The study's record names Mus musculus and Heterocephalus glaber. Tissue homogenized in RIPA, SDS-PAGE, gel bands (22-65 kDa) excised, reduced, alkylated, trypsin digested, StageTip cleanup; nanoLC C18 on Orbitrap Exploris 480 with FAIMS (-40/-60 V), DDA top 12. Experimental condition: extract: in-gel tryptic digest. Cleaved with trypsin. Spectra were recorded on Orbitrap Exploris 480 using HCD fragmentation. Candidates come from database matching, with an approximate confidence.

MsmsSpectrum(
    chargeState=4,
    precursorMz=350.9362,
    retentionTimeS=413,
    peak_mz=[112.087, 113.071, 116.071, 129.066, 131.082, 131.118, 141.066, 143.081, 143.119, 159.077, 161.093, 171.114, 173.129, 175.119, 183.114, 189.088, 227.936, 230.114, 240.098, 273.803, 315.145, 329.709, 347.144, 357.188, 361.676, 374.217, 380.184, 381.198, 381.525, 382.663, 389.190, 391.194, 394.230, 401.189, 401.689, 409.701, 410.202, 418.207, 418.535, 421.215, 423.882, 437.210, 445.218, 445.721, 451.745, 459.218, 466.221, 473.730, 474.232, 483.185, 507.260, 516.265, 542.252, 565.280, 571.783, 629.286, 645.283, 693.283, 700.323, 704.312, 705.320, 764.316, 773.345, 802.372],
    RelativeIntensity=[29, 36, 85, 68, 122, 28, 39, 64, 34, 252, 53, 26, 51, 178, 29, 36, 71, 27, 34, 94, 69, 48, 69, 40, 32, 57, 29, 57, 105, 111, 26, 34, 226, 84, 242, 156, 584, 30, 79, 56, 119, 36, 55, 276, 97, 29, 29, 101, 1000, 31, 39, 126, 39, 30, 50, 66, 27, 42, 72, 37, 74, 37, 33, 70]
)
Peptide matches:
#1 LQQEN[Deamidated]ERKGAAR, 0.85
Chemical formula: C56H97N21O21; Theoretical neutral mass: 1399.7168 Da; Error: -0.8 ppm; Bonds covered: 6 of 11; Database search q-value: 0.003; Residues the ladder does not order: L1-Q3, R7-K8, G9-A11
Fragment assignments: 112.087 is Imm-R-17 | 175.119 is y1 | 329.709 is y6^2 | 357.188 is y4-17 | 374.217 is y4 | 394.230 is y7^2 | 451.745 is y8^2 | 507.260 is y9-18^2 | 516.265 is y9^2 | 571.783 is y10-17^2